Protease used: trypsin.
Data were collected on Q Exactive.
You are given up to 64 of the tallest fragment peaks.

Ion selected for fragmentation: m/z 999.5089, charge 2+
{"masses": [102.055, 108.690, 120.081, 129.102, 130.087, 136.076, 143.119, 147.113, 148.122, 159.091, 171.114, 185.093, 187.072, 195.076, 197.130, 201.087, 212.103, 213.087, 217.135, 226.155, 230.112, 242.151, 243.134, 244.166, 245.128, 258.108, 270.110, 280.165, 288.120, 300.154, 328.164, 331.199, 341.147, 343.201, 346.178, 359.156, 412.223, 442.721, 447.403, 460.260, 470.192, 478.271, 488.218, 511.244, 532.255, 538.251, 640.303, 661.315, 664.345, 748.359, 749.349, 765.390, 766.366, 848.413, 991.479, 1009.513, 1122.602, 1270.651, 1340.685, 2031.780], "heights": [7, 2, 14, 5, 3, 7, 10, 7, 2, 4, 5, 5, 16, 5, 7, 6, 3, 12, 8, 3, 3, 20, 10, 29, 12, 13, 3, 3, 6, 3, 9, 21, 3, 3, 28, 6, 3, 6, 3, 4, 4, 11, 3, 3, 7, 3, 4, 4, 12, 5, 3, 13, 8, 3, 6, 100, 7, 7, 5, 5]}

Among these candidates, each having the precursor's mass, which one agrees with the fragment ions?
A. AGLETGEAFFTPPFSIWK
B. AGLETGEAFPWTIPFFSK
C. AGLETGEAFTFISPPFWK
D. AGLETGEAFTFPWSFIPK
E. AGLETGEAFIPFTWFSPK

It's E: AGLETGEAFIPFTWFSPK. b and y ions matched to peaks: 4 for A, 4 for B, 4 for C, 5 for D and 10 for E.

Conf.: high, 99%
Assigned peaks:
y8 1009.513
y2 244.166
internal PFT 346.178
y3 331.199
b3 242.151
internal GE 187.072
immonium F 120.081
internal GEA 258.108
y6 765.390
internal PF 245.128
y5 664.345
y4 478.271
internal LE 243.134
internal GL-CO 143.119
internal PFT-H2O 328.164
internal PF-CO 217.135
y9 1122.602
y1 147.113
immonium E 102.055
internal PFTW 532.255
internal TGEA 359.156
internal EA 201.087
internal ETG 288.120
internal SP 185.093
y1-H2O 129.102
internal GL 171.114
y6-NH3 748.359
y11 1340.685
y4-H2O 460.260
b7-H2O 640.303
immonium W 159.091
internal GLE 300.154
b6-H2O 511.244
internal ETG-H2O 270.110
y2-H2O 226.155
y1-NH3 130.087